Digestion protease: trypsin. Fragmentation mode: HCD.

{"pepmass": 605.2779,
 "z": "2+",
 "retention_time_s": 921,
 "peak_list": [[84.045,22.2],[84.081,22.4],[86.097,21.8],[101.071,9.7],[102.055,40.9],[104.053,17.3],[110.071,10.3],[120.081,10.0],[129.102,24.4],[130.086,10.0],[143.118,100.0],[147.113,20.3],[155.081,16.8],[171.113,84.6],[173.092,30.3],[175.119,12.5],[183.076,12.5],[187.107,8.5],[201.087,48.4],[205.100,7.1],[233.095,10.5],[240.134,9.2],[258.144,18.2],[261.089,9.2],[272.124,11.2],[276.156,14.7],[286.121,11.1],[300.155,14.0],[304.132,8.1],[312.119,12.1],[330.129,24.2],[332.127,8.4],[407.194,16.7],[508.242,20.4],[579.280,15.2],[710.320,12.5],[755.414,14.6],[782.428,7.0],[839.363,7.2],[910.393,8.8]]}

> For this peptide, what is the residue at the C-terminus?
It is lysine (K).

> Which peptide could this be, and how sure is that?
1) VAEAEMATMEK	confident, 99%

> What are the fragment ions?
a2 (143.12); b2 (171.11); int AE (201.09); Imm-E (102.06); int AT (173.09); y1-H2O (129.10); int EAE (330.13); Imm-K-NH3 (84.08); Imm-E-H2O (84.05); y4 (508.24); y1 (147.11); y2-H2O (258.14); Imm-M (104.05); int AT-H2O (155.08); y3 (407.19); y5 (579.28); y2 (276.16); b3 (300.16); int AE-H2O (183.08); y6 (710.32); int EAE-H2O (312.12); int AEA (272.12); int MAT-H2O (286.12); int TM (233.10); y1-NH3 (130.09); int EM (261.09); y8 (910.39); int AEM (332.13); int MAT (304.13); y7 (839.36); int TM-CO (205.10)

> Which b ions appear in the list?
b2 and b3.